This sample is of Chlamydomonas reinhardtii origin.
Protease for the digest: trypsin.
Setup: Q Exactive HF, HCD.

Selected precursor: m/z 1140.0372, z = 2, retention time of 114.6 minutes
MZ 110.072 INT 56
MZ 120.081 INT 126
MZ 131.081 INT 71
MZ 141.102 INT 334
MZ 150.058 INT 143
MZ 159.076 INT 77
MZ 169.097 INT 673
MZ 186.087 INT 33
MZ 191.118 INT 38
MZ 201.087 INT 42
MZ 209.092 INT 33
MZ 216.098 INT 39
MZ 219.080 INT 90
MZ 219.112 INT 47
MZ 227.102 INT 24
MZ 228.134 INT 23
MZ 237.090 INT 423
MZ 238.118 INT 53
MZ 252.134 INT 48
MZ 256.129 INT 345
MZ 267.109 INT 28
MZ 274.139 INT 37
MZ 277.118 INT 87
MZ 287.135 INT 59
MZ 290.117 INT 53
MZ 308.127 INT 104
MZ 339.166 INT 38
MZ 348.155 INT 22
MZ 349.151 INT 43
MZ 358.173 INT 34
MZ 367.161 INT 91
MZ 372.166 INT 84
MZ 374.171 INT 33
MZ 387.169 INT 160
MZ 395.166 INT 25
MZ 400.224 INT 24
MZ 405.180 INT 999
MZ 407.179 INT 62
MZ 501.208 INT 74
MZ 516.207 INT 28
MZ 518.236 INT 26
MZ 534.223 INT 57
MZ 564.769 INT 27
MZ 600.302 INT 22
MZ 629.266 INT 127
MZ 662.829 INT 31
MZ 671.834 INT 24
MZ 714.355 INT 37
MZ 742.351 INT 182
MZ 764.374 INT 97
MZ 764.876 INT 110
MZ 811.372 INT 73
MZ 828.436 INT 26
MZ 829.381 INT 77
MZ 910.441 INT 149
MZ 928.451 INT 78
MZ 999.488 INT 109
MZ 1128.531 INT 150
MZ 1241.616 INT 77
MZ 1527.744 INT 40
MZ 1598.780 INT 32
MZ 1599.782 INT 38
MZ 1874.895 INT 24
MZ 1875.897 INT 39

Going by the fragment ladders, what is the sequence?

Precursor m/z 1140.0372 at 2+ works out to 2278.060 Da neutral mass.

The y ladder begins at 19.018 (water plus a proton) and is read from the C-terminus:
y1 150.058: +131.040 = M
y2 237.090: +87.032 = S
y3 308.127: +71.037 = A
y4 405.180: +97.053 = P
y5 534.223: +129.043 = E
Interval from the last y ion to the full peptide (MH+): 1744.84 = a stretch that the mass alone does not identify

In the b series, reading runs from the N-terminus and begins at a proton (1.007):
b 372.166: +371.159 = a stretch that the mass alone does not identify
b 501.208: +129.042 = E
b 629.266: +128.058 = Q
b 742.351: +113.085 = L/I
b 829.381: +87.030 = S
b 928.451: +99.070 = V
b 999.488: +71.037 = A
b 1128.531: +129.043 = E
b 1241.616: +113.085 = L/I
b 1527.744: +286.128 = a stretch that the mass alone does not identify
b 1598.780: +71.036 = A
b 1874.895: +276.115 = a gap consistent with E + F

Between the cleavages of b 1598.780 and y 534.223, by the precursor mass: 147.07 = F

Partial sequence: [gap 371.159]EQLSVAEL[gap 286.128]AFEPASM. Any L could be I.

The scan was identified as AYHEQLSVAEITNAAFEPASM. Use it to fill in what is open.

371.159 = AYH (calculated 371.159)
286.128 = TNA (calculated 286.128)
Total: 2278.058 Da calculated, 2278.060 Da from the precursor.

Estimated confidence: very strong
Marked peaks: 110.072 -> imm(H), 120.081 -> imm(F), 131.081 -> int AS-CO, 141.102 -> int PA-CO, 150.058 -> y1, 159.076 -> int AS, 169.097 -> int PA, 186.087 -> int NA, 191.118 -> int AF-CO, 201.087 -> int AE, 209.092 -> int EP-H2O, 216.098 -> int TN, 219.080 -> y2-H2O, 219.112 -> int AF, 227.102 -> int EP, 237.090 -> y2, 238.118 -> int PAS-H2O, 256.129 -> int PAS, 267.109 -> int HE, 277.118 -> int FE, 287.135 -> int TNA, 290.117 -> y3-H2O, 308.127 -> y3, 348.155 -> int AFE, 358.173 -> int TNAA, 372.166 -> b3, 374.171 -> int FEP, 387.169 -> y4-H2O, 395.166 -> int HEQ, 405.180 -> y4, 501.208 -> b4, 516.207 -> y5-H2O, 534.223 -> y5, 564.769 -> b10 2+, 629.266 -> b5, 662.829 -> b12-H2O 2+, 671.834 -> b12 2+, 714.355 -> a6, 742.351 -> b6, 764.374 -> b14 2+, 764.876 -> b14 2+ 13C, 811.372 -> b7-H2O, 829.381 -> b7, 910.441 -> b8-H2O, 928.451 -> b8, 999.488 -> b9, 1128.531 -> b10, 1241.616 -> b11, 1527.744 -> b14, 1598.780 -> b15, 1599.782 -> b15 13C, 1874.895 -> b17, 1875.897 -> b17 13C